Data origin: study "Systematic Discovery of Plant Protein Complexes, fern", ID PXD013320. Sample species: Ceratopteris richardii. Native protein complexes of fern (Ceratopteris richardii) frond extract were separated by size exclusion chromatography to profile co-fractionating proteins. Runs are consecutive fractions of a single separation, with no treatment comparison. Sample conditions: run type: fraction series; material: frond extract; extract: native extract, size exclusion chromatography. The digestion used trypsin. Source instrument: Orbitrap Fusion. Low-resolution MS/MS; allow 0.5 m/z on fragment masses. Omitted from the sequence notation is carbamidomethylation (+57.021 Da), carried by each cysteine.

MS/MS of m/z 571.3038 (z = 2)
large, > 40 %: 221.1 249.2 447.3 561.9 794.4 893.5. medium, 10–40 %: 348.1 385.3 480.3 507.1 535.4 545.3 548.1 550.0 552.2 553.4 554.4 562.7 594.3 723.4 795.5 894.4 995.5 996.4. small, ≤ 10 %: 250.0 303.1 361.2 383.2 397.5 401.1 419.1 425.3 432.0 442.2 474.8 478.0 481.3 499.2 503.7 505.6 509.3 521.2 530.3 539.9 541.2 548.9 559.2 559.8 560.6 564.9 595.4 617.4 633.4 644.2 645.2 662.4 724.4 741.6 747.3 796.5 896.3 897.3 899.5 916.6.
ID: TFVAENPHVK [very strong]
Precursor error: +0.3 ppm; Intensity explained: 66%; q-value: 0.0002; Protein: HMG box domain-containing protein (KP509_07G004800, A0A8T2UE09); Residues: 91-100; Protein's organism: Ceratopteris richardii; Measured neutral mass: 1140.593 Da; Stretches of unproven order: T1-F2
Identified fragments: 221.1 is a2, 249.2 is b2, 348.1 is b3, 383.2 is y3, 401.1 is b4-H2O, 447.3 is y8(2+), 480.3 is y4, 481.3 is y4 M+1, 530.3 is b5-H2O, 561.9 is p-H2O(2+), 594.3 is y5, 595.4 is y5 M+1, 644.2 is b6-H2O, 662.4 is b6, 723.4 is y6, 724.4 is y6 M+1, 794.4 is y7, 795.5 is y7 M+1, 893.5 is y8, 894.4 is y8 M+1, 896.3 is b8, 897.3 is b8 M+1, 995.5 is b9, 996.4 is b9 M+1